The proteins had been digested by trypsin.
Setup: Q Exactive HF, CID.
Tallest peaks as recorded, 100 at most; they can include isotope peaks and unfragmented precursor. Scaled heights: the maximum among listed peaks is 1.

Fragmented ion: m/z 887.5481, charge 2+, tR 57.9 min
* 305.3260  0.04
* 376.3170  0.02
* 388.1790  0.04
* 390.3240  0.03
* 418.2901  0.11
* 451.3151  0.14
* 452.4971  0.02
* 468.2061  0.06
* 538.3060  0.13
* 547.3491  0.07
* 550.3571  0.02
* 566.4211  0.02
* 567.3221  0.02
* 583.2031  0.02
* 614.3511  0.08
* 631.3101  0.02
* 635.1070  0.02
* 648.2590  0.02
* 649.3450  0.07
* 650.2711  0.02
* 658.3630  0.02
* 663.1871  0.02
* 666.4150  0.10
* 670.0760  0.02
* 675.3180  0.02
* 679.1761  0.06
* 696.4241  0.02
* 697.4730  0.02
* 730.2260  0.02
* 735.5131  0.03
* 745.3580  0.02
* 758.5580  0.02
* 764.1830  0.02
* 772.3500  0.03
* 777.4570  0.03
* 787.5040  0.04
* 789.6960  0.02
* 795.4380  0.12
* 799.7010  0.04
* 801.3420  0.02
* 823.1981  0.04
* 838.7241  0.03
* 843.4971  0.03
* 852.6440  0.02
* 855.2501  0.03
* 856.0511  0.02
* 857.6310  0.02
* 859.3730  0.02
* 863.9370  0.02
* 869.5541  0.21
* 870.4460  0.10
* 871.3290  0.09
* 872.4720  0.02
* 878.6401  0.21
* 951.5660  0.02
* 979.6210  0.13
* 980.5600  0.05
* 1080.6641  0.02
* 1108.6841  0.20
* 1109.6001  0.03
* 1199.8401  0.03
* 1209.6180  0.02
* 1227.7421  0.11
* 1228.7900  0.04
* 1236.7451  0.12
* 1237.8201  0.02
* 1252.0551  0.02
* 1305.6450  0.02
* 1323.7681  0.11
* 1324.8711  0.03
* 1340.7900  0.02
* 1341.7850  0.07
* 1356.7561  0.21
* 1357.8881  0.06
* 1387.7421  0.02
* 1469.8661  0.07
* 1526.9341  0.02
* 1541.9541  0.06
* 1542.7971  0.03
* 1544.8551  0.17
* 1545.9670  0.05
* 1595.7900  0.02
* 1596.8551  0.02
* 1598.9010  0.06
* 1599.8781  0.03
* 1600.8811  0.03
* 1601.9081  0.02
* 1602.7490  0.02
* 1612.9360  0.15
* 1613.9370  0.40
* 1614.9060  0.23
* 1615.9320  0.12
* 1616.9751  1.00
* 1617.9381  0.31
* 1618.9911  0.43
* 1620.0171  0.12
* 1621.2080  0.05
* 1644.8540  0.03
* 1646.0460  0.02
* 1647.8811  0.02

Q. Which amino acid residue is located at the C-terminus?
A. K, lysine.

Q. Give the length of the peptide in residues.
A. A total of 7 residues.

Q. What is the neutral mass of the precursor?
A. Computed: 1773.082 Da. Method: (m/z − 1.00728) × 2.

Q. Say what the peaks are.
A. 1356.7561 y6, 1108.6841 b4, 451.3151 y1, 979.6210 b3, 1236.7451 b5, 795.4380 y4, 1323.7681 b6, 418.2901 b1, 1227.7421 y5, 666.4150 y3, 614.3511 y5 2+, 547.3491 b2, 777.4570 y4-H2O

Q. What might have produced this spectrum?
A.
* [TMTpro]-IEK[TMTpro]EQSK[TMTpro] (high)

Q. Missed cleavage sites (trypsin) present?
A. Yes, 1: after K3.

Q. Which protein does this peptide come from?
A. Heterogeneous nuclear ribonucleoprotein C-like 1 (HNRNPCL1, O60812), residues 204 to 210; number of other genes with the same peptide: 2.

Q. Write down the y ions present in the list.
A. y1, y3, y4, y5 and y6.